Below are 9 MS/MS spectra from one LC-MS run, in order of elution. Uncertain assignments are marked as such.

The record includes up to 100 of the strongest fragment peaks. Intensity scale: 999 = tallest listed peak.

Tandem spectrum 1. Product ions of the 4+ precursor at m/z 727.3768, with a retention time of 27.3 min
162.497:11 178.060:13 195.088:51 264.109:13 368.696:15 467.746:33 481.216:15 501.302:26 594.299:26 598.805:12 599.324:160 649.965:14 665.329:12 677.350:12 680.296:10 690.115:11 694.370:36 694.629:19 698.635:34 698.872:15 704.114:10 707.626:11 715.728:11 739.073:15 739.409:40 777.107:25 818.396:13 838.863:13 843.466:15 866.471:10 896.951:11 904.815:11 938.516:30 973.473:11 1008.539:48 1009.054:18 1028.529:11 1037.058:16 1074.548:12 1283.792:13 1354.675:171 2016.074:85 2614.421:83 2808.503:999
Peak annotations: 599.324 is y5, 368.696 is y6 2+ +H, 467.746 is y8 2+ +PT, 904.815 is y25 3+, 195.088 is b2 +GH, 481.216 is b5 +SAQ, 594.299 is b6 +I, 1074.548 is y10-H3PO4, 2016.074 is y19-H3PO4, 1008.539 is y19-H3PO4 2+, 2614.421 is y25-H3PO4, 264.109 is b3-H2O
Interpretation: GHSAQIAKPIRPGQPPVAS(+79.97)PTHPNVNR
Posterior probability: 0.90
PTMs: phosphorylation on S19
Elemental formula: C123H201N42O38P
Calculated mass: 2905.4825 Da
Backbone bonds with an ion: 6 of 26
Neutral mass: 2905.478 Da
Stretches of unproven order: G1-H2, S3-Q5, A7-S19, P20-T21, P23-R27

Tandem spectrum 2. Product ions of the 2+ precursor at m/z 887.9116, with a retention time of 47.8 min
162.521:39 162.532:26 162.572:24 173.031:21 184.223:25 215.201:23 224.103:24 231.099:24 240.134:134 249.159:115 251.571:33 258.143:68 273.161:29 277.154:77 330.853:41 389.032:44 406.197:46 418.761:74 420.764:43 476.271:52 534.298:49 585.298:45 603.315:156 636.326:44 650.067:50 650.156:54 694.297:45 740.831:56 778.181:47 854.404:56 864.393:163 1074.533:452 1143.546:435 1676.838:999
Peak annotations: 476.271 is y4, 864.393 is y8, 1074.533 is y10 +PL, 277.154 is b2 +YL, 406.197 is b3 +E, 534.298 is b4 +K, 1143.546 is y11-H3PO4, 636.326 is y12-H3PO4 2+, 740.831 is y13-H2O 2+, 603.315 is b5-H3PO4, 249.159 is a2, 231.099 is TE internal, 240.134 is EK-H2O internal, 258.143 is EK internal
Interpretation: YLEKS(+79.97)PLGSEDTEVK
Posterior probability: 0.90
PTMs: phosphorylation on S5
Elemental formula: C74H120N17O31P
Calculated mass: 1773.8074 Da
Backbone bonds with an ion: 6 of 14
Neutral mass: 1773.809 Da
Stretches of unproven order: Y1-L2, P6-L7, G8-D11, T12-K15

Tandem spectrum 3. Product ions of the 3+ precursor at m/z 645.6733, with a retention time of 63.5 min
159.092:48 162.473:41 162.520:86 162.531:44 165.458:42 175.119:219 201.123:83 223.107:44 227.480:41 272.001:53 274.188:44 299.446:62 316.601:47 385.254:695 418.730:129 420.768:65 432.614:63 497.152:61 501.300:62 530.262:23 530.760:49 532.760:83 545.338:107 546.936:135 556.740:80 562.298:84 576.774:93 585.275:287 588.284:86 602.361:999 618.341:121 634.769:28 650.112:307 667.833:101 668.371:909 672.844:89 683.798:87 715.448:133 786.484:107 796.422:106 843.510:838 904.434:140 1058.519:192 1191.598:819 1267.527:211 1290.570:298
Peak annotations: 175.119 is y1 +R, 545.338 is y5, 602.361 is y6 +G, 715.448 is y7 +L, 786.484 is y8 +A, 843.510 is y9 +G, 618.341 is b13-H3PO4 2+
Interpretation: KAGS(+79.97)PKQESVGALGGLSLR
Posterior probability: 0.55
Alternative assignments: KAGSPKQES(+79.97)VGALGGLSLR (0.35)
Neutral mass: 1933.998 Da

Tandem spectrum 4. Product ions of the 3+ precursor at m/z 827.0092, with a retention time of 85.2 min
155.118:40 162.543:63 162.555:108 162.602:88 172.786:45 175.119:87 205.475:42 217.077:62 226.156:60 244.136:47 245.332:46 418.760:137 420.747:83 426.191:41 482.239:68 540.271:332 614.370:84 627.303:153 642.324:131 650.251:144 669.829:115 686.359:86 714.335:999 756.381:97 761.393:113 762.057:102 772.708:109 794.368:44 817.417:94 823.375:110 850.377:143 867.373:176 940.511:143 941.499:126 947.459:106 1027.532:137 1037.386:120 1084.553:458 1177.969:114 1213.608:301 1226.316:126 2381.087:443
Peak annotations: 175.119 is y1 +R, 540.271 is y4 +PHM, 627.303 is y5 +S, 714.335 is y6 +S, 940.511 is y8 +II, 1027.532 is y9 +S, 1084.553 is y10 +G, 1213.608 is y11 +E, 244.136 is b2 +RS, 426.191 is y3-NH3
Interpretation: RSS(+79.97)AGSLDS(+79.97)NMEGSIISSPHMR
Posterior probability: 0.30
Alternative assignments: RSSAGS(+79.97)LDS(+79.97)NMEGSIISSPHMR (0.20); RSS(+79.97)AGS(+79.97)LDSNMEGSIISSPHMR (0.15); RS(+79.97)SAGSLDS(+79.97)NMEGSIISSPHMR (0.10)
Neutral mass: 2478.006 Da

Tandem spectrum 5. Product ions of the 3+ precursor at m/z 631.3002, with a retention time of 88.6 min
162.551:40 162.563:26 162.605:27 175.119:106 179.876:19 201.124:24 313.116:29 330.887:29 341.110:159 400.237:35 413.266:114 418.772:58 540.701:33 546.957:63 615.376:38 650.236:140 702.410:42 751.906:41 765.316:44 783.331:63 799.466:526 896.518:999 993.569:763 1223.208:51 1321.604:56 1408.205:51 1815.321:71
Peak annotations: 175.119 is y1 +R, 615.376 is y5, 702.410 is y6 +S, 799.466 is y7 +P, 400.237 is y7 2+, 896.518 is y8 +P, 993.569 is y9 +P
Interpretation: ASS(+79.97)PGSSSSAPPPSVLLDR
Posterior probability: 0.35
Alternative assignments: ASSPGSSSS(+79.97)APPPSVLLDR (0.10); AS(+79.97)SPGSSSSAPPPSVLLDR (0.10); ASSPGSS(+79.97)SSAPPPSVLLDR (0.10)
Neutral mass: 1890.879 Da

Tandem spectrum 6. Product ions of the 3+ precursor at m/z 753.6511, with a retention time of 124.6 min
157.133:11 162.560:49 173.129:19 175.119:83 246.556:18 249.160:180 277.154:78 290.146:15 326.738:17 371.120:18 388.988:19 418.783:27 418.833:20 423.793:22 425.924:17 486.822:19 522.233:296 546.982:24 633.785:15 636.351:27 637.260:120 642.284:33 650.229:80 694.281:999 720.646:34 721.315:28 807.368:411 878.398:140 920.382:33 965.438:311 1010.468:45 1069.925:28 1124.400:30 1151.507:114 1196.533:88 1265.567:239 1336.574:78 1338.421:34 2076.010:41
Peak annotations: 175.119 is y1 +R, 290.146 is y2 +D, 522.233 is y4 +TM, 637.260 is y5 +D, 694.281 is y6 +G, 807.368 is y7 +L, 878.398 is y8 +A, 965.438 is y9 +S, 1151.507 is y11 +GE, 277.154 is b2 +YL, 1010.468 is b8-H3PO4, 1196.533 is b10-H3PO4, 642.284 is b11-H3PO4 2+, 249.160 is a2
Interpretation: YLLS(+79.97)RS(+79.97)IDGESALGDTMDR
Posterior probability: 0.98
PTMs: phosphorylation on S4 and phosphorylation on S6
Elemental formula: C87H145N25O39P2S
Calculated mass: 2257.9327 Da
Backbone bonds with an ion: 10 of 18
Neutral mass: 2257.931 Da
Stretches of unproven order: Y1-L2, L3-D8, G9-E10, T16-M17

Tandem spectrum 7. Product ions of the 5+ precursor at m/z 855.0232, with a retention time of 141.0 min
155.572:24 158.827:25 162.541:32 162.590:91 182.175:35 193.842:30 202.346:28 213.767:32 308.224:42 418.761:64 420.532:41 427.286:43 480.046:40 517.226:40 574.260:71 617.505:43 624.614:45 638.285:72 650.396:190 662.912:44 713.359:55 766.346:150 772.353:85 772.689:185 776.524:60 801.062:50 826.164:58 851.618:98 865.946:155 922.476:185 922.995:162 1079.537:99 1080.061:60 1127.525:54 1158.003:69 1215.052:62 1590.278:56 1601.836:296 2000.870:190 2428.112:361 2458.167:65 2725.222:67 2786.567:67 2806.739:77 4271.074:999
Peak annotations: 1079.537 is y10, 1601.836 is y16, 865.946 is y17 2+ +E, 922.476 is y18 2+ +I, 574.260 is b10 2+, 638.285 is b11 2+ +Q, 624.614 is b17 3+, 2000.870 is b18 +E, 1158.003 is b21 2+ +ISN, 772.353 is b21 3+, 2428.112 is b22 +L, 851.618 is precursor-NH3 5+, 4271.074 is precursor, 772.689 is b21 3+ isotope
Interpretation: DDISHEALHEQMAASVHEISNLIEPVAIAAHSDASQLGHK
Posterior probability: 0.60
Neutral mass: 4270.080 Da

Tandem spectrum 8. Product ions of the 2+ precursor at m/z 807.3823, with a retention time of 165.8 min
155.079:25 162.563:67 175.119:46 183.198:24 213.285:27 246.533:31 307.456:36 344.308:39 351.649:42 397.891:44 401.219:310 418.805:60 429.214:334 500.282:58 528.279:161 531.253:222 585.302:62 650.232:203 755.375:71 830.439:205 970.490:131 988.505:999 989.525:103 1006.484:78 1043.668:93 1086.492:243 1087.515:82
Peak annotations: 175.119 is y1 +R, 1086.492 is y10, 429.214 is b4, 528.279 is b5 +V, 585.302 is b6 +G, 531.253 is y5-H3PO4, 830.439 is y8-H3PO4, 988.505 is y10-H3PO4, 755.375 is b8-H2O, 401.219 is a4
Interpretation: (-17.03)-QGFLVGTSLVGS(+79.97)TER
Posterior probability: 0.60
Alternative assignments: (-17.03)-QGFLVGTSLVGST(+79.97)ER (0.25); (-17.03)-QGFLVGTS(+79.97)LVGSTER (0.05)
Neutral mass: 1612.750 Da

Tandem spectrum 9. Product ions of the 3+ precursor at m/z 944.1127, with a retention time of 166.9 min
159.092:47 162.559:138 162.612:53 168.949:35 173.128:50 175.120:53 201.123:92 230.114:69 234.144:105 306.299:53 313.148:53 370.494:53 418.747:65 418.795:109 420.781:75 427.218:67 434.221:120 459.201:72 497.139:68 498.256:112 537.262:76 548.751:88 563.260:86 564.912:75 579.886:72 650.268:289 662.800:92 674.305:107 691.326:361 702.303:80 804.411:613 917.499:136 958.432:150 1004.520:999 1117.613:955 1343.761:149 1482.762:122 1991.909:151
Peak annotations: 234.144 is y2 +SK, 434.221 is y4 +AE, 563.260 is y5 +E, 691.326 is y6 +Q, 804.411 is y7 +L, 917.499 is y8 +L, 1004.520 is y9 +S, 1117.613 is y10 +I, 230.114 is b2 +QT, 958.432 is b9, 674.305 is y6-NH3, 313.148 is b3-H2O, 427.218 is b4-NH3, 498.256 is b5-NH3, 173.128 is IS-CO internal, 201.123 is IS internal
Interpretation: QTTLADAEQSSVES(+79.97)SVISLLQEAESK
Posterior probability: 0.30
Alternative assignments: QTTLADAEQSS(+79.97)VESSVISLLQEAESK (0.20); QTTLADAEQS(+79.97)SVESSVISLLQEAESK (0.20); QTTLADAEQSSVESS(+79.97)VISLLQEAESK (0.20)
Neutral mass: 2829.316 Da

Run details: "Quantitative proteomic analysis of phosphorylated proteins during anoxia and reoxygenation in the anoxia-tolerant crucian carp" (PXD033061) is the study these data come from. This one is from Carassius carassius. Recorded for this sample: material: brain; extract: phosphopeptides (TiO2 enrichment). The protease used was trypsin. The instrument in this experiment was Q Exactive.